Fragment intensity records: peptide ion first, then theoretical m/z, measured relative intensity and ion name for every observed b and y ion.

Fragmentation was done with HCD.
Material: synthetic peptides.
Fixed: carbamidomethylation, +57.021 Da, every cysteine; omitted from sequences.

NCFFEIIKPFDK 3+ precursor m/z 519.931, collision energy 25
147.113	4	y1
253.634	1	y4++
262.140	1	y2
275.081	24	b2
317.682	4	y5++
374.224	3	y6++
409.208	1	y3
422.149	4	b3
430.766	8	y7++
495.287	17	y8++
506.261	16	y4
568.821	73	y9++
569.218	1	b4
634.356	7	y5
642.355	100	y10++
698.260	2	b5
706.339	1	b11++
722.371	21	y11++
747.440	8	y6
811.344	1	b6
860.524	5	y7
924.428	1	b7
989.567	5	y8
1136.635	1	y9

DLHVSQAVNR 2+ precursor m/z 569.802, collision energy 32
175.119	8	y1
229.118	7	b2
289.162	4	y2
366.177	85	b3
376.190	1	b7++
388.230	4	y3
455.746	83	y8++
459.267	9	y4
465.246	16	b4
512.288	9	y9++
552.278	8	b5
587.326	11	y5
674.358	100	y6
680.336	1	b6
751.373	3	b7
773.426	66	y7
850.442	1	b8
910.485	8	y8
964.485	1	b9

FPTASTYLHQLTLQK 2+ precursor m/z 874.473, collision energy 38
147.113	52	y1
245.128	76	b2
275.171	36	y2
346.176	31	b3
388.255	11	y3
417.213	9	b4
489.303	33	y4
602.387	26	y5
666.370	7	y11++
752.412	10	y13++
768.356	7	b7
867.505	52	y7
881.440	100	b8
980.589	19	y8
1018.499	9	b9
1331.732	11	y11
1503.817	7	y13